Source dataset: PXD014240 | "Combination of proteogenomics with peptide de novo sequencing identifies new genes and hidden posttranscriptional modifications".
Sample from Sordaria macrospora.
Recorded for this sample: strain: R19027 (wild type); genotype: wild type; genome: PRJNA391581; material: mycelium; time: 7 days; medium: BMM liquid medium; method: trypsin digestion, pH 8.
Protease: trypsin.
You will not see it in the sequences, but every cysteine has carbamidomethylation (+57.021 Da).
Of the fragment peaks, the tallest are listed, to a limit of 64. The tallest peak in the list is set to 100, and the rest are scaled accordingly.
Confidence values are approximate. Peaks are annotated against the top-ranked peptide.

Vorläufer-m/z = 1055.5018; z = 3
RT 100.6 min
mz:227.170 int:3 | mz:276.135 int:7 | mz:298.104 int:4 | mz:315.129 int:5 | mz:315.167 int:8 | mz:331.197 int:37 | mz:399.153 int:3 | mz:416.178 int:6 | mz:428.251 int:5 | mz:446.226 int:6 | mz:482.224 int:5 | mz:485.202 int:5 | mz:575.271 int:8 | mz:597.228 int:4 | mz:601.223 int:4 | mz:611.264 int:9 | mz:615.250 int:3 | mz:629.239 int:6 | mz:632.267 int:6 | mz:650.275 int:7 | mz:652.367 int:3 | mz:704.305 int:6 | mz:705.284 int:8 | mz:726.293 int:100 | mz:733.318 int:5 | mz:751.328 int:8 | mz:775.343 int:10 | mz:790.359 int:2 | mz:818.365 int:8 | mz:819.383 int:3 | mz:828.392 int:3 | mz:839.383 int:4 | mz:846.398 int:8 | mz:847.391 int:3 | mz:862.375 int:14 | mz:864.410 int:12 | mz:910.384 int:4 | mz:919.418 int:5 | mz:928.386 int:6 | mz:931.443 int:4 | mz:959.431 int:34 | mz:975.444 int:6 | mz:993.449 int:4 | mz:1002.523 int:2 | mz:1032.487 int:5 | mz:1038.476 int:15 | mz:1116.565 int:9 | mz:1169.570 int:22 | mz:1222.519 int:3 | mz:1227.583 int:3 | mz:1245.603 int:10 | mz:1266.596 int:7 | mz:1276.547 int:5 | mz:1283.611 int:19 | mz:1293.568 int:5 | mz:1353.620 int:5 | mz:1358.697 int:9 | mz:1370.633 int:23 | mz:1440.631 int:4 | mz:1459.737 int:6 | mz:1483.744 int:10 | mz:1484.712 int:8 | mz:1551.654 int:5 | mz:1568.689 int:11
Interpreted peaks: y3 at 331.197; y4 at 446.226; y5 at 575.271; y6 at 704.305; y7 at 775.343; y8 at 862.375; y9 at 959.431; y11 at 1169.570; y12 at 1283.611; y13 at 1370.633; y14 at 1483.744; b3 at 315.129; b4 at 416.178; b6 at 650.275; b7 at 751.328; b8 at 864.410; b9 at 993.449; b11 at 1222.519; b12 at 1293.568; b13 at 1440.631; b14 at 1568.689; y10-H2O at 1038.476; y12-NH3 at 1266.596; y13-NH3 at 1353.620; b3-NH3 at 298.104; b4-NH3 at 399.153; b5-H2O at 485.202; b6-H2O at 632.267; b7-H2O at 733.318; b8-H2O at 846.398; b8-NH3 at 847.391; b9-H2O at 975.444; b12-NH3 at 1276.547; b14-NH3 at 1551.654; FQ internal at 276.135; LSN internal at 315.167; ILSN internal at 428.251; PPSAE internal at 482.224; PPSAEE internal at 611.264; PSAEED internal at 629.239
ID: GQETSFTLENDAFQILSNLPPSAEEDPSK (prob. 0.99)
Mods: none
Monoisotopic mass: 3163.4833 Da
Mass error: +0.1 ppm
Explained intensity: 63%
Bonds covered: 21 of 28
Taxon: Sordaria macrospora
Neutral mass: 3163.484 Da
Order not shown by the fragments: G1-E3, S5-F6, N10-D11, L19-P20, P27-K29